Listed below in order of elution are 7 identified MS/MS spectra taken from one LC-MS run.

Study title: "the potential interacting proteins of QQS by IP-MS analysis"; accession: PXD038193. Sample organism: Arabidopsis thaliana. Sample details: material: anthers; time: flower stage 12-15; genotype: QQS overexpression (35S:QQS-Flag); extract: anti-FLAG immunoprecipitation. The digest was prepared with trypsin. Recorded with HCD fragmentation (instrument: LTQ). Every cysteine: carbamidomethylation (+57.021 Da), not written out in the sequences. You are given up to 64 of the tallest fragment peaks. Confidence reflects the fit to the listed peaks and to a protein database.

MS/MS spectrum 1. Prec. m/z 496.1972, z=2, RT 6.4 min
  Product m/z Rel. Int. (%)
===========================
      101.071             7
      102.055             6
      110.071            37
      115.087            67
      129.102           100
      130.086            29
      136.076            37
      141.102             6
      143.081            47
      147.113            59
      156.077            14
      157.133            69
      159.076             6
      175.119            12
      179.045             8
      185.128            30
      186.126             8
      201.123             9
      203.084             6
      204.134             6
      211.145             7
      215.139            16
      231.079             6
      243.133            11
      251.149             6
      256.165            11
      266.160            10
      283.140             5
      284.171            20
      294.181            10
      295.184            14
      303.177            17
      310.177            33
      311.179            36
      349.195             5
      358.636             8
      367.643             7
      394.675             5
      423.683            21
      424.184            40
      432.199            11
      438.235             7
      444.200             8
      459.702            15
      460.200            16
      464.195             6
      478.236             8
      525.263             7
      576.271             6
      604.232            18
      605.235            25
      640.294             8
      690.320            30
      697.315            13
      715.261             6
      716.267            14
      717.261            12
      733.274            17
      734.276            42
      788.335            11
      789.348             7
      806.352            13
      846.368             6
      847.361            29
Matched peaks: 147.11 (y1), 310.18 (y2), 438.24 (y4), 525.26 (y5), 640.29 (y6), 697.32 (y7), 129.10 (y1-H2O), 130.09 (y1-NH3), 231.08 (b2-CH4SO), 464.20 (precursor-CH4SO²⁺), 136.08 (immonium Y)
Putative peptide: M(ox)M(ox)GDSGAYK [0.99]
Modifications: oxidation on M1 and oxidation on M2; Theoretical neutral mass: 990.3787 Da; Stretches of unproven order: G6-A7

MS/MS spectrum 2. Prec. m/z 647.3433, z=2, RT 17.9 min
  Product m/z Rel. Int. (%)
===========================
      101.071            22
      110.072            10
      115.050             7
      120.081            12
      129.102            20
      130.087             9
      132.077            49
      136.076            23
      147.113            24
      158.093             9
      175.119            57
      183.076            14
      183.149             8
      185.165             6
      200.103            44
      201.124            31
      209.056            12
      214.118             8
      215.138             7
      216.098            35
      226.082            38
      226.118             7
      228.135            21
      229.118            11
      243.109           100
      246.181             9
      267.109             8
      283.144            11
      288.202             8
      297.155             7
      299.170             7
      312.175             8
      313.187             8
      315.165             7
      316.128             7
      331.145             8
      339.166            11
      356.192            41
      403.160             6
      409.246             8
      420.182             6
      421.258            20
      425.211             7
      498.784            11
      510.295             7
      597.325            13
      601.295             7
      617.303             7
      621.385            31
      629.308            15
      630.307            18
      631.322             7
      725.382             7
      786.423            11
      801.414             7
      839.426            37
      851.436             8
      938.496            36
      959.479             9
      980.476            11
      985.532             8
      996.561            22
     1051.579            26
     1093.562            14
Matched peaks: 147.11 (y1), 246.18 (y2), 409.25 (y3), 510.30 (y4), 597.33 (y5), 299.17 (y5²⁺), 725.38 (y6), 839.43 (y7), 938.50 (y8), 1051.58 (y9), 243.11 (b2), 356.19 (b3), 129.10 (y1-H2O), 130.09 (y1-NH3), 226.08 (b2-NH3), 339.17 (b3-NH3), 101.07 (immonium Q), 136.08 (immonium Y)
Putative peptide: NQLVNQSTYVK [0.99]
Modifications: none; Theoretical neutral mass: 1292.6725 Da; Stretches of unproven order: N1-Q2

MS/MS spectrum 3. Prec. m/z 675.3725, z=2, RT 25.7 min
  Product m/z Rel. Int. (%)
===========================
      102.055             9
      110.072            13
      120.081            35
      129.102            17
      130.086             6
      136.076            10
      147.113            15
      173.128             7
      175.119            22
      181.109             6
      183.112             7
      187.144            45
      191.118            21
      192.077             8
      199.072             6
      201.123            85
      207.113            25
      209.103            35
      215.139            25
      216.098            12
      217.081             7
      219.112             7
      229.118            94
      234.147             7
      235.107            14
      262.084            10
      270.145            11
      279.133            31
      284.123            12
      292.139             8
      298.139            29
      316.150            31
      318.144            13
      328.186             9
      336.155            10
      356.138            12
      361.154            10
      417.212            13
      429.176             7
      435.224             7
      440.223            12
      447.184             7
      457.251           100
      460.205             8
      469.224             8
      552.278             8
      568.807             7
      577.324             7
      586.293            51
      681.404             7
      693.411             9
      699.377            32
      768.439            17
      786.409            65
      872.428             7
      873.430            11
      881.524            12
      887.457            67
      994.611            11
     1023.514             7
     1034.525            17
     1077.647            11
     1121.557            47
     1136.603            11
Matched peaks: 175.12 (y1), 681.40 (y7), 768.44 (y8), 881.52 (y9), 994.61 (y10), 209.10 (b2), 356.14 (b3), 469.22 (b4), 1077.65 (y11-CH4SO), 292.14 (b3-CH4SO), 181.11 (a2), 110.07 (immonium H)
Putative peptide: AHM(ox)LLSGAAPLPR [0.90]
Modifications: oxidation on M3; Theoretical neutral mass: 1348.7285 Da; Stretches of unproven order: A1-H2, G7-P12

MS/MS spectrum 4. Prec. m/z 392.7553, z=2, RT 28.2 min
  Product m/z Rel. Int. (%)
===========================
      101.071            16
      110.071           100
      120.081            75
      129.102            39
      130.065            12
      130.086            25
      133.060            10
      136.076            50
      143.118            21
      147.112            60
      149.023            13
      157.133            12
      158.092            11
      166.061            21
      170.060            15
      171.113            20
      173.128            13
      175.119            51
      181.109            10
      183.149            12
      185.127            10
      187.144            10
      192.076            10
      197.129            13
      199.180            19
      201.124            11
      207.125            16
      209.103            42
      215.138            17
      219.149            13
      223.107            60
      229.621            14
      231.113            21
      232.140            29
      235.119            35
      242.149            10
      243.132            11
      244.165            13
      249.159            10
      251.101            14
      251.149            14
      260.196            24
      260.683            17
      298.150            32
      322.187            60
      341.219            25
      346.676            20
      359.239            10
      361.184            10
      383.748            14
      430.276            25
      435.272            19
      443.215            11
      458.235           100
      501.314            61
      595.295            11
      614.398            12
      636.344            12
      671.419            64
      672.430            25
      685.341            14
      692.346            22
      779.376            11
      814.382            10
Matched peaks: 175.12 (y1), 359.24 (y3), 430.28 (y4), 501.31 (y5), 614.40 (y6), 671.42 (y7), 171.11 (b2), 158.09 (y1-NH3), 143.12 (a2), 383.75 (precursor-H2O²⁺)
Putative peptide: IGIAALAR [0.99]
Modifications: none; Theoretical neutral mass: 783.4967 Da; Stretches of unproven order: L6-A7
Likely co-fragmented peptide: LAHLLQLSPHPEGR, charge 4, m/z 392.72; its peaks: 185.13 (b2), 232.14 (y2), 322.19 (b3), 361.18 (y3), 435.27 (b4), 458.24 (y4), 595.30 (y5), 692.35 (y6), 779.38 (y7)

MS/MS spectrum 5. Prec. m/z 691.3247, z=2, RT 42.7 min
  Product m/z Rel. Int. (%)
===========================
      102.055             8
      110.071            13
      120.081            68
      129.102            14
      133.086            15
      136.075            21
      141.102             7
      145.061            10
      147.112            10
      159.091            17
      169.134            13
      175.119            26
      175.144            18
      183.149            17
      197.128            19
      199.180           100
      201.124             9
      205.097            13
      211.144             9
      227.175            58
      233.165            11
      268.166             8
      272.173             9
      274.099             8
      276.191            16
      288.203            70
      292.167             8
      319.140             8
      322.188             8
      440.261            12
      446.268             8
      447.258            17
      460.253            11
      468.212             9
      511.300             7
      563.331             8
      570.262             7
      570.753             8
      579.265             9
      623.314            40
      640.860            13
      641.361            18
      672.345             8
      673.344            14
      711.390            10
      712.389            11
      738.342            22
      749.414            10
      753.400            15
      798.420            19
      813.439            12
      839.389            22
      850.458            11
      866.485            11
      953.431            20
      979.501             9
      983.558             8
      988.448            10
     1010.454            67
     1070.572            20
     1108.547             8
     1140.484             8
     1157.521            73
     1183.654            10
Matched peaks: 175.12 (y1), 322.19 (y2), 563.33 (y4), 749.41 (y5), 850.46 (y6), 979.50 (y7), 1108.55 (y8), 145.06 (b2), 102.06 (immonium E), 120.08 (immonium F), 159.09 (immonium W)
Putative peptide: SGEEETWQLFR [0.99]
Modifications: none; Theoretical neutral mass: 1380.6310 Da; Stretches of unproven order: S1-G2, Q8-L9

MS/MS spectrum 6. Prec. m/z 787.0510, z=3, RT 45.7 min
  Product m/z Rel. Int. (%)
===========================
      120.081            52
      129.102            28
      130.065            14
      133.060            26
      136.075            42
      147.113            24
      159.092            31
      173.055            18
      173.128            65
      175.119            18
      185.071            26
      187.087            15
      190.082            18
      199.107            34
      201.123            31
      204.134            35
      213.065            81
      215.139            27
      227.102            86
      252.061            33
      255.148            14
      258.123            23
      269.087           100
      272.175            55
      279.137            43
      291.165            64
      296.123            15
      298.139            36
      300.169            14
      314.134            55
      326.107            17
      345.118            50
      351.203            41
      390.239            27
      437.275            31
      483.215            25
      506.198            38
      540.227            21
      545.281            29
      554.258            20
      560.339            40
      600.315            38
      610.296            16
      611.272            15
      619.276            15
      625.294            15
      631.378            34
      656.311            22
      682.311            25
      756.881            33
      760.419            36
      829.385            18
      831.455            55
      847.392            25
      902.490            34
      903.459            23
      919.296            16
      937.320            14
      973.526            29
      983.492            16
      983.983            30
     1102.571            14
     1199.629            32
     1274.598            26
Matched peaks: 147.11 (y1), 204.13 (y2), 291.17 (y3), 560.34 (y6), 631.38 (y7), 760.42 (y8), 831.46 (y9), 902.49 (y10), 973.53 (y11), 1102.57 (y12), 1199.63 (y13), 600.32 (y13²⁺), 756.88 (y16²⁺), 201.12 (b2), 847.39 (b10), 129.10 (y1-H2O), 298.14 (b3-H2O), 483.22 (b6-H2O), 554.26 (b7-H2O), 625.29 (b8-H2O), 682.31 (b9-H2O), 829.39 (b10-H2O), 173.13 (a2), 296.12 (int PES-H2O), 314.13 (int PES), 540.23 (int PESPE), 120.08 (immonium F)
Putative peptide: SIDGGAAAGFPESPEAAAEAGLVSGK [0.99]
Modifications: none; Theoretical neutral mass: 2358.1339 Da; Stretches of unproven order: S1-I2, D3-F10, P11-S13, G21-V23

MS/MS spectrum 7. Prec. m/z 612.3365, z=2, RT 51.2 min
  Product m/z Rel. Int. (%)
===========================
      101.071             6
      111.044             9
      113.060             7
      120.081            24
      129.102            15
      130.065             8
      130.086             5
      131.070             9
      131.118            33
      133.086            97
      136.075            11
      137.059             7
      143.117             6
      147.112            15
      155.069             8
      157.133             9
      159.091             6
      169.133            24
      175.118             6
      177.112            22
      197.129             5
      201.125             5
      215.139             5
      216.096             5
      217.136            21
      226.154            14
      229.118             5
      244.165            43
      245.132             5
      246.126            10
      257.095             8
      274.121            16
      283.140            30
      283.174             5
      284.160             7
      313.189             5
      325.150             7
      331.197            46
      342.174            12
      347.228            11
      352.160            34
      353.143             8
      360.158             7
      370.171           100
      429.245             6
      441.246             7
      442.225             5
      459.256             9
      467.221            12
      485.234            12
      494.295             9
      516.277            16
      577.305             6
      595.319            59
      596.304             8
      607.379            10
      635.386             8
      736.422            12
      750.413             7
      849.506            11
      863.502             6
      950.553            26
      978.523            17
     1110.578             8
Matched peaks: 147.11 (y1), 347.23 (y3), 494.30 (y4), 607.38 (y5), 736.42 (y6), 849.51 (y7), 950.55 (y8), 1110.58 (y9), 274.12 (b2), 129.10 (y1-H2O), 130.09 (y1-NH3), 246.13 (a2), 120.08 (immonium F)
Putative peptide: LCTLELFSLK [0.99]
Modifications: only the fixed ones; Theoretical neutral mass: 1222.6631 Da; Stretches of unproven order: S8-L9
Likely co-fragmented peptide: LMDLDAYLLR, charge 2, m/z 611.83; its peaks: 175.12 (y1), 245.13 (b2), 360.16 (b3), 635.39 (y5), 750.41 (y6), 863.50 (y7), 978.52 (y8)